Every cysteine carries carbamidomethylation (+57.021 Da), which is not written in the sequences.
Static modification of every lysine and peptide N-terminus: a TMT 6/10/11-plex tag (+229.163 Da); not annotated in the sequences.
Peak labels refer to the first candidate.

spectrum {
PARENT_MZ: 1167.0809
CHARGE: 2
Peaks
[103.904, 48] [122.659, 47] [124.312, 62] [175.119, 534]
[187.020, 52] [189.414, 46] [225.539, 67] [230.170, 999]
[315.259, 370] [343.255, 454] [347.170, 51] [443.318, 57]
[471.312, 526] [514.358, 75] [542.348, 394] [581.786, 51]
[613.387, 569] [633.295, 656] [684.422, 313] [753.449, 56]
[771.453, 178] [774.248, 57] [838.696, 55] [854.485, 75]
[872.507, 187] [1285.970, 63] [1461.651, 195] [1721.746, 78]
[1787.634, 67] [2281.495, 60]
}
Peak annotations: 230.170 [tag ion]; 633.295 [y6]; 613.387 [b4]; 175.119 [y1]; 471.312 [b2]; 343.255 [b1]; 542.348 [b3]; 315.259 [a1]; 684.422 [b5]; 1461.651 [y15]; 872.507 [b7]; 771.453 [b6]; 854.485 [b7-H2O]; 514.358 [a3]; 443.318 [a2]; 753.449 [b6-H2O]; 347.170 [y3]
Best candidate: IQAAASTPTNATAASDANTGDR (90%)
Calculated monoisotopic mass: 2332.1458 Da
Precursor mass error: +0.6 ppm
Bond coverage: 10 of 21
From protein: Glycogen synthase kinase-3 beta (GSK3B, P49841)
Organism: Homo sapiens
Neutral mass: 2332.147 Da

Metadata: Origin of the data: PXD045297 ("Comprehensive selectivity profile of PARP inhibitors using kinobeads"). Species sampled: Homo sapiens. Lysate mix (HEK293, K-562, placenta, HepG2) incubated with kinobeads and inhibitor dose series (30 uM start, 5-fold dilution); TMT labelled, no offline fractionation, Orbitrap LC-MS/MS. Experimental condition: material: lysate mix of HEK293, K-562, HepG2 cells and placenta; method: kinobeads pull-down, TMT labelled. Enzyme: trypsin.